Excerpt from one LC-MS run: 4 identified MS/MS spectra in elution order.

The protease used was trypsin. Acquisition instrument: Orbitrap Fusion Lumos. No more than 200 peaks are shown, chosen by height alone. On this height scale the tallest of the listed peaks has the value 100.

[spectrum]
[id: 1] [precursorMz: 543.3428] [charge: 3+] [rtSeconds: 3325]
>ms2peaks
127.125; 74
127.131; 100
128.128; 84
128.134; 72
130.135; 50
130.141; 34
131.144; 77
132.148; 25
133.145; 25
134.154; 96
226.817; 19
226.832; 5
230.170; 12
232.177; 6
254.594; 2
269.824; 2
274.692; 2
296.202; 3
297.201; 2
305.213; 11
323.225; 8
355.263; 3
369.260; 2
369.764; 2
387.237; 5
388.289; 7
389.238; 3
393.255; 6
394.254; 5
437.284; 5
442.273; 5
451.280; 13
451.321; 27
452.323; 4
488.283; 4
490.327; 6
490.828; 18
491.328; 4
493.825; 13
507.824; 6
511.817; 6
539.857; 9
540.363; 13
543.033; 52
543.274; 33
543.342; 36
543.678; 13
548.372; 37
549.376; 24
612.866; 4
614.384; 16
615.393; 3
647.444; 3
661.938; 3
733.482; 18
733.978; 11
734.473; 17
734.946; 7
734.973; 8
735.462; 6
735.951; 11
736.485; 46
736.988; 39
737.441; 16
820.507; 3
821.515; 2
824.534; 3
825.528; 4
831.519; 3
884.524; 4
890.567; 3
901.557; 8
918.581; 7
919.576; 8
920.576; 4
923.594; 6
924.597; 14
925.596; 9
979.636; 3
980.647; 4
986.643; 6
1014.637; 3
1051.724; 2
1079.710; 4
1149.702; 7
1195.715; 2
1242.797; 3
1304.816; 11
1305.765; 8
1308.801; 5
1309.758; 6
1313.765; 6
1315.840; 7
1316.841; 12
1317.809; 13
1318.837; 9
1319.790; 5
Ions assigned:
ion	m/z
reporter	127.13
reporter	127.13
reporter	128.13
reporter	128.13
reporter	130.14
reporter	130.14
reporter	131.14
reporter	132.15
reporter	133.15
reporter	134.15
cleaved tag	305.21
b6-18^2+	442.27
b6^2+	451.28
y1	451.32
y1 isotope	452.32
b7^2+	507.82
precursor^3+	543.34
precursor^3+ isotope	543.68
y2	614.38
y2 isotope	615.39
b6-17	884.52
b6	901.56
a7	986.64
b7	1014.64
ID: [TMTpro]-RGIVGNIYK[TMTpro]
Match confidence: 85%
Other contenders: -
Cleavages seen: 3 of 8
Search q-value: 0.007

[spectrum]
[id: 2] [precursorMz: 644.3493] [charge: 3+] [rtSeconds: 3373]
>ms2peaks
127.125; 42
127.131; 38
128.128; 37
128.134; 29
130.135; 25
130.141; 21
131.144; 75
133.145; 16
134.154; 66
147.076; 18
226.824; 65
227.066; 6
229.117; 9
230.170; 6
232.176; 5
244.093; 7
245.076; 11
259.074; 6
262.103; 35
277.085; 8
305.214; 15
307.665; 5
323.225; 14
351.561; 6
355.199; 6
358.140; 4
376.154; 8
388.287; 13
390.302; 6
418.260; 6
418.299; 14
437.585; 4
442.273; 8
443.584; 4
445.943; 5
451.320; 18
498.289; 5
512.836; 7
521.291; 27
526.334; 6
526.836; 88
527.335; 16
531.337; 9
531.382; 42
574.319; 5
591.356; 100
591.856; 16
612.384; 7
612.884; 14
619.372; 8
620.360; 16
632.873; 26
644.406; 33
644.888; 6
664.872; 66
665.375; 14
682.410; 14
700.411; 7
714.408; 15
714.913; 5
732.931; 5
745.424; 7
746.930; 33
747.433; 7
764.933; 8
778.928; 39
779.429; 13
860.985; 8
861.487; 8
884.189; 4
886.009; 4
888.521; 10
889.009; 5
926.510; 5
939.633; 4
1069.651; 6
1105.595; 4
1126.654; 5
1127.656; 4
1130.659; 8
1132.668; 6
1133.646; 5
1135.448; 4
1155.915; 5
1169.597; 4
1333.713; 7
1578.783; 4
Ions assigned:
ion	m/z
reporter	127.13
reporter	127.13
reporter	128.13
reporter	128.13
reporter	130.14
reporter	130.14
reporter	131.14
reporter	133.15
reporter	134.15
y1	147.08
int(VE)	229.12
y2-18	244.09
y2-17	245.08
int(EM[Oxidation]-18)	259.07
y2	262.10
int(EM[Oxidation])	277.09
cleaved tag	305.21
int(EM[Oxidation]V)	376.15
b2	521.29
b4^2+	526.84
b4^2+ isotope	527.34
b5^2+	591.36
b5^2+ isotope	591.86
b3	620.36
b6^2+	664.87
b6^2+ isotope	665.38
b7^2+	714.41
b7^2+ isotope	714.91
b8^2+	778.93
b8^2+ isotope	779.43
ID: [TMTpro]-TDVK[TMTpro]EM[Oxidation]VELDQ
Match confidence: 99%
Other contenders: -
Cleavages seen: 9 of 10
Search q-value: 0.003

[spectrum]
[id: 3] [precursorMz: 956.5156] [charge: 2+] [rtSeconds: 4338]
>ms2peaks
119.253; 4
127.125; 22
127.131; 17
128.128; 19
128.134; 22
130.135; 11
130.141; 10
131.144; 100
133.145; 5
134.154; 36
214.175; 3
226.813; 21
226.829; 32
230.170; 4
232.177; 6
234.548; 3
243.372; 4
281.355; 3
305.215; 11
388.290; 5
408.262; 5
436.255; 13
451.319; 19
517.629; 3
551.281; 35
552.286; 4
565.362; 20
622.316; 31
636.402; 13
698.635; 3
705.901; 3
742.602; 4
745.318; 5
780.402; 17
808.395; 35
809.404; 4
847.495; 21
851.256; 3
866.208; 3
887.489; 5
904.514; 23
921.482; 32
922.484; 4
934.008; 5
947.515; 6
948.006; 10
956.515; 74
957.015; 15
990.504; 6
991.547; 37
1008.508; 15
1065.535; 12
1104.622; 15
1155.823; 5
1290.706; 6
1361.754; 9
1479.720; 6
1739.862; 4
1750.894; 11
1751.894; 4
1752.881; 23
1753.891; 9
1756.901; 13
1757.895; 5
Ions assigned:
ion	m/z
reporter	127.13
reporter	127.13
reporter	128.13
reporter	128.13
reporter	130.14
reporter	130.14
reporter	131.14
reporter	133.15
reporter	134.15
cleaved tag	305.22
a1	408.26
b1	436.26
y1	451.32
b2	551.28
b2 isotope	552.29
y2	565.36
b3	622.32
y3	636.40
a4	780.40
b4	808.40
b4 isotope	809.40
y5	847.50
y6-17	887.49
y6	904.51
b5	921.48
b5 isotope	922.48
precursor-18^2+	947.52
precursor-17^2+	948.01
precursor^2+	956.52
precursor^2+ isotope	957.02
b6-18	990.50
y7	991.55
b6	1008.51
b7	1065.54
y8	1104.62
y9	1290.71
y10	1361.75
ID: [TMTpro]-MDAWLSGPNANK[TMTpro]
Match confidence: 99%
Other contenders: -
Cleavages seen: 10 of 11
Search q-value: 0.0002

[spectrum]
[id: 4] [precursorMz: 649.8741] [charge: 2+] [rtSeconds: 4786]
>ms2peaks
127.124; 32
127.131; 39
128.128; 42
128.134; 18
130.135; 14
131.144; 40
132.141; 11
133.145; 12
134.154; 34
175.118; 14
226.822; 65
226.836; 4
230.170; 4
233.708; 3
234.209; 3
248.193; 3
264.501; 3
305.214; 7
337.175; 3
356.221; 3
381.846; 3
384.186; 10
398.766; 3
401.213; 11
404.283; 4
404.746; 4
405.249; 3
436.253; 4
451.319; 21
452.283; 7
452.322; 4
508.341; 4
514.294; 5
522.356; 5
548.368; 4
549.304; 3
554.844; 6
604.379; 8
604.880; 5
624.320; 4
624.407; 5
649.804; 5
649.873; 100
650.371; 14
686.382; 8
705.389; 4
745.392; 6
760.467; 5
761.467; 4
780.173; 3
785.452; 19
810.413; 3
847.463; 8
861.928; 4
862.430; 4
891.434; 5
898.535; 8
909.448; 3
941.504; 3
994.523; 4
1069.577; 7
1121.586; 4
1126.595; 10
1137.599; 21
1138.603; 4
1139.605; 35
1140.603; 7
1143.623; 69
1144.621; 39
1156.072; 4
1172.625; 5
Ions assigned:
ion	m/z
reporter	127.12
reporter	127.13
reporter	128.13
reporter	128.13
reporter	130.14
reporter	131.14
reporter	132.14
reporter	133.15
reporter	134.15
y1	175.12
cleaved tag	305.21
y3-17	384.19
y3	401.21
b1	452.28
y4	514.29
precursor^2+	649.87
precursor^2+ isotope	650.37
b3	686.38
b4	785.45
y7	847.46
b5	898.54
ID: [TMTpro]-FSFVIPER
Match confidence: 90%
Other contenders: [TMTpro]-FSFVLPER (confidence 5%)
Cleavages seen: 5 of 7
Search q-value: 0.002